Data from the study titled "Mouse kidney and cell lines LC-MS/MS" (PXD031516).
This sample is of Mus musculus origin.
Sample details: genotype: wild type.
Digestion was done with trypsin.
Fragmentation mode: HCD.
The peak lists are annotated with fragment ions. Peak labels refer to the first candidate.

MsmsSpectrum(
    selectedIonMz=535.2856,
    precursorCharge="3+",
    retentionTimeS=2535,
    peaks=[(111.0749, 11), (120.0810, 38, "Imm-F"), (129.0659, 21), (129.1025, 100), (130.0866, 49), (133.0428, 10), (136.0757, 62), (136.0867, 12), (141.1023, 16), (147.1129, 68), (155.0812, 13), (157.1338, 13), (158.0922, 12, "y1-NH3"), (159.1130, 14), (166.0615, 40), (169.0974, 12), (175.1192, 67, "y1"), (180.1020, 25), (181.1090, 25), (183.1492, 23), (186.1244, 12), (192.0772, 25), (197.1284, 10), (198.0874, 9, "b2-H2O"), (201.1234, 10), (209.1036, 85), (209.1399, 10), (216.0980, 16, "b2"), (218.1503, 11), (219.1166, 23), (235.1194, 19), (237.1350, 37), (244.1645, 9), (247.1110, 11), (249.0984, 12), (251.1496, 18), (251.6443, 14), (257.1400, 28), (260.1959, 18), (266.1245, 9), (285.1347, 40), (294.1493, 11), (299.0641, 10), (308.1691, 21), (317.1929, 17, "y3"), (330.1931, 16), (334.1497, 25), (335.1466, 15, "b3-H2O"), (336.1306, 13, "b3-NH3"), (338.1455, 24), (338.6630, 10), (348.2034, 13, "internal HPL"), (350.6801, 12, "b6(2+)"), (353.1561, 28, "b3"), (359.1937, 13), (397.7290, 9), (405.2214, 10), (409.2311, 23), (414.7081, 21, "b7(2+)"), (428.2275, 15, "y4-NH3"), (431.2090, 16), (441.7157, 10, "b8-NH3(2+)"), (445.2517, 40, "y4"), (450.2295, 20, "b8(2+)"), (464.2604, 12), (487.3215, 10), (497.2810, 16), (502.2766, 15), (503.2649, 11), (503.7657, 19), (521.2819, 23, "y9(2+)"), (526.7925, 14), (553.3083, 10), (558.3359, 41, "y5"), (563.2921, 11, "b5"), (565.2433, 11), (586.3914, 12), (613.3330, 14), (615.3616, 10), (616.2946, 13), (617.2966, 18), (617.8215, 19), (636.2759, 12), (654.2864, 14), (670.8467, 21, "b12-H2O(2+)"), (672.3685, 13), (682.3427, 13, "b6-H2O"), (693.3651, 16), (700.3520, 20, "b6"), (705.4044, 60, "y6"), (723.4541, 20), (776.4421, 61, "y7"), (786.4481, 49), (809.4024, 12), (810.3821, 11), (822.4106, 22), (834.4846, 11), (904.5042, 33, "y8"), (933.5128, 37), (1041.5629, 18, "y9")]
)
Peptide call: TNHPLHQAFLQAAR (confident)
Mods: none | Molecular formula: C71H110N24O19 | Explained intensity: 30% | Backbone bonds with an ion: 10 of 13 | Precursor neutral mass: 1602.835 Da